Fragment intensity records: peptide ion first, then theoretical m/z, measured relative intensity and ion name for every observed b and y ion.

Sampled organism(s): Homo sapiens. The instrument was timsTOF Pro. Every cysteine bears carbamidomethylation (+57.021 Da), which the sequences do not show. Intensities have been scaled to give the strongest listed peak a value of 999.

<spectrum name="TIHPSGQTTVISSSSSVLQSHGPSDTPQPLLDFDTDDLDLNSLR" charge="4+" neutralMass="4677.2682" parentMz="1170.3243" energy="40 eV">
<MZ>375.235 717.389 602.362 611.825 742.373 999.511 1152.056 1244.098 1296.630 769.852 1161.575 945.500 489.278 1409.186 1044.018 1423.670</MZ>
<abundance>999 976 953 807 753 707 707 653 653 615 546 507 484 476 269 69</abundance>
<annotation>"y3" "y6" "y5" "b12++" "b15++" "b20++" "y20++" "y22++" "b26++" "y13++" "y10" "y8" "y4" "b28++" "y18++" "y12"</annotation>
</spectrum>

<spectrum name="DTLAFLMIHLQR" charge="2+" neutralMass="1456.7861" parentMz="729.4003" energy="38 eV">
<MZ>797.445 548.271 553.320 1057.598 1128.635 666.405 910.529 330.166 401.203 416.262 661.356 792.396 905.480 1241.719</MZ>
<abundance>999 679 500 500 427 399 387 376 365 342 270 180 168 152</abundance>
<annotation>"y6" "b5" "y4" "y8" "y9" "y5" "y7" "b3" "b4" "y3" "b6" "b7" "b8" "y10"</annotation>
</spectrum>

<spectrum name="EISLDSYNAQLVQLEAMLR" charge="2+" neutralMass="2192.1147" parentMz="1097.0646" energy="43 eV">
<MZ>860.466 922.415 619.323 443.250 490.281 558.277 645.309 419.243 959.534 1385.757 993.452 288.203 1200.677 1072.618 732.407 808.372 1234.595 1548.820 1271.714</MZ>
<abundance>999 887 775 727 655 591 559 543 527 512 471 448 424 400 392 336 248 232 216</abundance>
<annotation>"y7" "b8" "y5" "b4" "y4" "b5" "b6" "y3" "y8" "y12" "b9" "y2" "y10" "y9" "y6" "b7" "b11" "y13" "y11"</annotation>
</spectrum>

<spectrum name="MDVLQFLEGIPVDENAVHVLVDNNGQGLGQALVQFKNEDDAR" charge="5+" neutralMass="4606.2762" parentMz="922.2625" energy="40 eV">
<MZ>703.357 795.897 880.950 994.459 1122.517 346.143 1221.586 1033.502</MZ>
<abundance>999 848 688 669 650 603 490 358</abundance>
<annotation>"y12++" "y14++" "y16++" "y8" "y9" "b3" "y10" "b9"</annotation>
</spectrum>

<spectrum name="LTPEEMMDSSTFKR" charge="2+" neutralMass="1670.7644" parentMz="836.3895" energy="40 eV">
<MZ>450.282 1360.587 701.317 725.394 1102.502 1457.640 840.421 971.461</MZ>
<abundance>999 825 817 764 730 608 78 78</abundance>
<annotation>"y3" "y11" "b6" "y6" "y9" "y12" "y7" "y8"</annotation>
</spectrum>

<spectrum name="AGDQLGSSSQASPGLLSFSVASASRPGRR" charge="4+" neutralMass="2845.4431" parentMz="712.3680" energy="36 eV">
<MZ>645.855 830.966 879.492 528.805 1181.585 716.321 689.371</MZ>
<abundance>999 788 620 472 465 366 354</abundance>
<annotation>"y12++" "y16++" "y17++" "y10++" "b25++" "b8" "y13++"</annotation>
</spectrum>

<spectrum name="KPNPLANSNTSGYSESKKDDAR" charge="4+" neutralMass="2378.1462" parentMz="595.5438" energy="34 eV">
<MZ>599.789 628.299 518.257 468.749 411.727 621.372 732.400 735.415 722.339 819.432 604.305 1035.506 948.474 340.198</MZ>
<abundance>999 957 936 767 633 633 612 577 471 366 338 274 246 162</abundance>
<annotation>"y10++" "y11++" "y9++" "b9++" "b8++" "b6" "y6" "b7" "y13++" "y7" "y5" "y9" "y8" "b3"</annotation>
</spectrum>

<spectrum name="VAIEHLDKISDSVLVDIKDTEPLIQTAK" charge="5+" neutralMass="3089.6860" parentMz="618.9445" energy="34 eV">
<MZ>447.256 560.340 385.742 867.967 622.348 704.378 924.509 673.424 899.520 284.197 760.920 988.557 611.327 736.404 906.504 663.382 1019.588 770.477 1308.679</MZ>
<abundance>999 606 574 563 505 505 484 430 409 399 399 393 356 340 313 229 218 101 58</abundance>
<annotation>"y4" "y5" "y7++" "b16++" "y11++" "b13++" "b17++" "y6" "y8" "b3" "b14++" "b18++" "b11++" "y13++" "b8" "b6" "b9" "y7" "b12"</annotation>
</spectrum>